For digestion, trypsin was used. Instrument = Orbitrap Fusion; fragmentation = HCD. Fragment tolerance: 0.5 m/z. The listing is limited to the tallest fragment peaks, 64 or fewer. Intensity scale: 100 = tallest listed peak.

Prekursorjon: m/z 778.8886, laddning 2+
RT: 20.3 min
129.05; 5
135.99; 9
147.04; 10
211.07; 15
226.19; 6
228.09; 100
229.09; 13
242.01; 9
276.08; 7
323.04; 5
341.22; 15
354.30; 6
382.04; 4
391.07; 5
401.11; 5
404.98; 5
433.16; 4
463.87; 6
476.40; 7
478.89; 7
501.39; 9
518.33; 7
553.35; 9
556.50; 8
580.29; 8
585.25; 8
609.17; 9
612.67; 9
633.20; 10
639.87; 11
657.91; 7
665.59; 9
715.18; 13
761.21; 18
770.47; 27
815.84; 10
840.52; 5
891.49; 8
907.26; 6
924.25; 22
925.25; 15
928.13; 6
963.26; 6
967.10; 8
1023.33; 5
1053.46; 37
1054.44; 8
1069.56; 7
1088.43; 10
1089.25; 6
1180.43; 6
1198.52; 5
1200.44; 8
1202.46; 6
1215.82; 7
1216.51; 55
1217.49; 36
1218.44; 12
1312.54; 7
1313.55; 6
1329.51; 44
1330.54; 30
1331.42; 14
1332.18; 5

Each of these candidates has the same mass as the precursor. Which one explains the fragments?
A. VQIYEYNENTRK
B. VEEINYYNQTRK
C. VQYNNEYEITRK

VQIYEYNENTRK, choice A.

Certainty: 99%
Peak assignments: [(129.05, "y1-H2O"), (135.99, "imm. Y"), (147.04, "y1"), (211.07, "b2-NH3"), (228.09, "b2"), (323.04, "b3-H2O"), (341.22, "b3"), (476.40, "a4"), (518.33, "y4"), (609.17, "y9 2+"), (633.20, "b5"), (665.59, "y10 2+"), (761.21, "y6"), (907.26, "y7-NH3"), (924.25, "y7"), (925.25, "y7 13C"), (1053.46, "y8"), (1054.44, "y8 13C"), (1198.52, "y9-H2O"), (1216.51, "y9"), (1217.49, "y9 13C"), (1312.54, "y10-NH3"), (1313.55, "y10-NH3 13C"), (1329.51, "y10"), (1330.54, "y10 13C")]